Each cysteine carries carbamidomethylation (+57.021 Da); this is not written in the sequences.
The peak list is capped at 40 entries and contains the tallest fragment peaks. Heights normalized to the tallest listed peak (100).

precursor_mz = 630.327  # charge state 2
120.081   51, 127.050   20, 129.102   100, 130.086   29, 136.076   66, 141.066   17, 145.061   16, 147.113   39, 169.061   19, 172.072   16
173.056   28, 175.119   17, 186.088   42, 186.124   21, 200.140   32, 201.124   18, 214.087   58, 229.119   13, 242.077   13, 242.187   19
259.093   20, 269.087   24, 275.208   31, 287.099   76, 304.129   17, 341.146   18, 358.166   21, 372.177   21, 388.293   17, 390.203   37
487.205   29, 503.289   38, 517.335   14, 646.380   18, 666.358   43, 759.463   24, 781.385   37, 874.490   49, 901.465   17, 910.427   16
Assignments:
y1 +K	147.113
y2 +K	275.208
y3 +L	388.293
y4 +E	517.335
y5 +E	646.380
y6 +I	759.463
y7 +D	874.490
b2 +DG	173.056
b3 +N	287.099
y1-H2O	129.102
y1-NH3	130.086
b3-H2O	269.087
a2	145.061
internal IEE	372.177
internal DIEE	487.205
Possible peptides:
1. DGNVDIEELKK - 99%
Chemical formula: C53H90N14O21
Calculated mass: 1258.6405 Da
Intensity explained: 43%
Backbone bonds with an ion: 9 of 10
Taxon: Treponema denticola
Measured neutral mass: 1258.639 Da
Order not fixed by the main ion series: D1-G2

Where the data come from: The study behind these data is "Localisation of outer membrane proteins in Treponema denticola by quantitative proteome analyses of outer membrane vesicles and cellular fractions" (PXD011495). Sample source (organism): Treponema denticola ATCC 35405. The sample: strain: ATCC 35405. The proteins had been digested by trypsin. Spectra from Q Exactive, fragmentation method HCD.